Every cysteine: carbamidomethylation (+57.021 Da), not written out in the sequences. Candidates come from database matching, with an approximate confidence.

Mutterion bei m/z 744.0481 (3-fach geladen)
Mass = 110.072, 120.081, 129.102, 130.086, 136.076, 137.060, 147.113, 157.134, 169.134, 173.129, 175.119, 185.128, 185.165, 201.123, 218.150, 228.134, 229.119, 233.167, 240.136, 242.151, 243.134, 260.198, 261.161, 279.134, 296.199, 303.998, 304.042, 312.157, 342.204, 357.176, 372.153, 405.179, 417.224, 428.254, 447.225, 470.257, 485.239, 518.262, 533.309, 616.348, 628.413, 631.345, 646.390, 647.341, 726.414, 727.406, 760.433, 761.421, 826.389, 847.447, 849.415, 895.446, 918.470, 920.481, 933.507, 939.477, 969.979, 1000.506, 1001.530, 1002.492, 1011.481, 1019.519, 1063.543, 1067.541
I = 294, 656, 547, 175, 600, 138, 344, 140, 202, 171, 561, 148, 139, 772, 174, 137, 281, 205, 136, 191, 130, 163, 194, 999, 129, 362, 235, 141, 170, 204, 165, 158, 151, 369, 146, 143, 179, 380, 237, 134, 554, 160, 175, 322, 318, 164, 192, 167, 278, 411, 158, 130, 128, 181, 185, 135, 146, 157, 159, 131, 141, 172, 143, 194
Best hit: LKDTLYADFSTQSLGGSIDAK
Confidence: 90%
Runners-up: none
Modified residues: none; Precursor error: +2.7 ppm; Matched intensity: 33%; Cleavages seen: 8 of 20; Measured neutral mass: 2229.122 Da
Annotation:
mz,ion
147.113,y1
218.150,y2
647.341,y7
760.433,y8
847.447,y9
920.481,b8
1067.541,b9
849.415,b16++
129.102,y1-H2O
130.086,y1-NH3
201.123,y2-NH3
428.254,y4-H2O
228.134,int LGG
120.081,immonium F
136.076,immonium Y

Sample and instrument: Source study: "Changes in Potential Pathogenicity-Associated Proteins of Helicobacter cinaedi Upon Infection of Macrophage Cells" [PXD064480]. The biological source of the sample is Helicobacter cinaedi CCUG 18818 = ATCC BAA-847. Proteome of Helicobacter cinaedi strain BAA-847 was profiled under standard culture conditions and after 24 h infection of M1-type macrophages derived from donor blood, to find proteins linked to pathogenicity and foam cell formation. Peptides were generated by digestion with trypsin. Spectrometer: Q Exactive HF.